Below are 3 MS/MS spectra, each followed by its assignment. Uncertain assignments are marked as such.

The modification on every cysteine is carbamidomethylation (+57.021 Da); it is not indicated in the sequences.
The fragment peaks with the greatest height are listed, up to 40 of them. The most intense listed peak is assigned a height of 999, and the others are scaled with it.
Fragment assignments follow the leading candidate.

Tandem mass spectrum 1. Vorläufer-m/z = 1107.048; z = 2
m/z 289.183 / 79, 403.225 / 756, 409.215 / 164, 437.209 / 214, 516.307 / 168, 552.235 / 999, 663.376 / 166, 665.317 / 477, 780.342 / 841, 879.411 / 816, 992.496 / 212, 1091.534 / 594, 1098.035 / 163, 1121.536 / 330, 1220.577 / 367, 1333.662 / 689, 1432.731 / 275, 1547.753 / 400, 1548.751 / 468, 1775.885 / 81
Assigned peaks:
| m/z | ion |
|---|---|
| 289.183 | y3 +AAK |
| 403.225 | y4 +N |
| 516.307 | y5 +I |
| 663.376 | y6 +F |
| 1091.534 | y10 |
| 1220.577 | y11 +E |
| 1333.662 | y12 +L |
| 1432.731 | y13 +V |
| 1547.753 | y14 +D |
| 437.209 | b4 |
| 552.235 | b5 +N(deam) |
| 665.317 | b6 +I |
| 780.342 | b7 +D |
| 879.411 | b8 +V |
| 992.496 | b9 +L |
| 1121.536 | b10 +E |
| 409.215 | a4 |
| 1548.751 | y14 isotope |
First choice: LGEHN(deam)IDVLEGNEQFINAAK at M+1, high
PTMs: deamidation on N5
Protein match: Trypsin (P00761)
Protein positions: 58-77
Residues whose order the peaks leave open: L1-H4, G11-Q14, A18-K20

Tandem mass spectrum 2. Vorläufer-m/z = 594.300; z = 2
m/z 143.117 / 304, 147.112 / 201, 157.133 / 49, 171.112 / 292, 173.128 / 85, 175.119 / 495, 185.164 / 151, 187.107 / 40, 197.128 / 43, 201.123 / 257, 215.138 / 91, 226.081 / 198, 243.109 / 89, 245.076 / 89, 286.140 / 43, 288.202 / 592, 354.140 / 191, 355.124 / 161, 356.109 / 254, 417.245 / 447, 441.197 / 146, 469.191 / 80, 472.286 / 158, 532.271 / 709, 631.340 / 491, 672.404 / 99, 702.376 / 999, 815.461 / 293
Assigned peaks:
| m/z | ion |
|---|---|
| 175.119 | y1 +R |
| 288.202 | y2 +I |
| 417.245 | y3 +E |
| 532.271 | y4 +D |
| 631.340 | y5 +V |
| 702.376 | y6 +A |
| 815.461 | y7 +I |
| 226.081 | b2-H2O |
| 355.124 | b3-H2O |
| 356.109 | b3-NH3 |
| 469.191 | b4-NH3 |
| 143.117 | internal AV-CO |
| 171.112 | internal AV |
| 245.076 | internal N(deam)Q(deam) |
| 286.140 | internal AVD |
First choice: QN(deam)Q(deam)IAVDEIR, low; Q(deam)N(deam)QIAVDEIR, very low; Q(deam)NQ(deam)IAVDEIR, very low
The site of the modification is ambiguous.
Protein match: Myeloperoxidase (MPO, P05164)
Protein positions: 560-569

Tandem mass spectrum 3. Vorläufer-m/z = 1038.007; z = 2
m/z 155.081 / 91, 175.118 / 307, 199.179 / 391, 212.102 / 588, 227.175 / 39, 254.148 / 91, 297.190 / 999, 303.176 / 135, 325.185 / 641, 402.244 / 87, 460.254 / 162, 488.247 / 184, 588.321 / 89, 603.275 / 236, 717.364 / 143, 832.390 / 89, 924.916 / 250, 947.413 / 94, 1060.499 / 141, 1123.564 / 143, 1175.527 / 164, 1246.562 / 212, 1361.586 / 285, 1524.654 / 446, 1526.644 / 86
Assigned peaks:
| m/z | ion |
|---|---|
| 175.118 | y1 +R |
| 303.176 | y2 +Q |
| 402.244 | y3 +V |
| 588.321 | y4 +W |
| 717.364 | y5 +E |
| 832.390 | y6 +D |
| 947.413 | y7 +N(deam) |
| 1060.499 | y8 +L |
| 1175.527 | y9 +D |
| 1246.562 | y10 +A |
| 1361.586 | y11 +D |
| 1524.654 | y12 +Y |
| 924.916 | y16^2 |
| 227.175 | b2 +II |
| 199.179 | a2 |
| 155.081 | internal PG |
| 212.102 | internal PGG |
| 325.185 | internal IPGG |
| 488.247 | internal PGGIY |
| 603.275 | internal PGGIYD |
First choice: IIPGGIYDADLN(deam)DEWVQR, very high
PTMs: deamidation on N12
Protein match: Cystatin-S (CST4, P01036)
Protein positions: 29-46
Residues whose order the peaks leave open: P3-I6

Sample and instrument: Sample: Homo sapiens. Dental calculus processed by filter-aided sample preparation (FASP) modified for ancient proteins; peptides analysed by LC-MS/MS on a Q Exactive coupled to an ACQUITY UPLC M-Class system. The protein sample was treated with trypsin for digestion. Data were collected on Q Exactive.